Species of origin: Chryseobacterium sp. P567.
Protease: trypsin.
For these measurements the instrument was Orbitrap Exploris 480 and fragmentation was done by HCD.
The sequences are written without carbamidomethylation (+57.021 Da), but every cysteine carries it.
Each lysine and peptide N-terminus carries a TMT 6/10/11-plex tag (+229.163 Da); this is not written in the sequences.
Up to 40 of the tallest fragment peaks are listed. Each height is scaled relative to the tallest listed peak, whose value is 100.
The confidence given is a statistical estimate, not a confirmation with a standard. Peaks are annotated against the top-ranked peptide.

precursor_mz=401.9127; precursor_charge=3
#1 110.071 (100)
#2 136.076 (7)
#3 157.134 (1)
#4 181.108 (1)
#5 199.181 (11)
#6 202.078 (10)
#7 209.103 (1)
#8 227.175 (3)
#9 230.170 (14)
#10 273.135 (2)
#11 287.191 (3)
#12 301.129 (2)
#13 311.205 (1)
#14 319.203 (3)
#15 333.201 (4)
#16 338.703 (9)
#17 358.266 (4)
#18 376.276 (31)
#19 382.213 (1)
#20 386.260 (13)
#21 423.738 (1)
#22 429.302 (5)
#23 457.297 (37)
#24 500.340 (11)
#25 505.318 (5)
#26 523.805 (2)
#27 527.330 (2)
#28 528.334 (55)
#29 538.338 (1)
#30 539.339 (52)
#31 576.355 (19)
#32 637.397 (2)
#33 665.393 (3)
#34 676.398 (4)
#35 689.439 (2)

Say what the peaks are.
376.276 y1, 539.339 y2, 676.398 y3, 338.703 y3²⁺, 287.191 b1, 386.260 b2, 457.297 b3, 528.334 b4, 665.393 b5, 333.201 b5²⁺, 358.266 a2, 429.302 a3, 500.340 a4, 637.397 a5, 181.108 int AH-CO, 209.103 int AH, 273.135 int HY-CO, 301.129 int HY, 110.071 Imm-H, 136.076 Imm-Y, 230.170 intact tag

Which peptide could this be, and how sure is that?
GVAAHYK (99%)

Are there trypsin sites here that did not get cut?
There are none.

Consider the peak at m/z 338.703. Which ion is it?
The signal at m/z 338.703 is annotated y3²⁺: the last 3 residues (HYK), charge 2+.

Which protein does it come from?
Bifunctional (P)ppGpp synthetase/guanosine-3',5'-bis(Diphosphate) 3'-pyrophosphohydrolase (EG352_00405, A0AAD0YPB6, Chryseobacterium indologenes), residues 351 to 357; it is shared, with other genes numbering 5.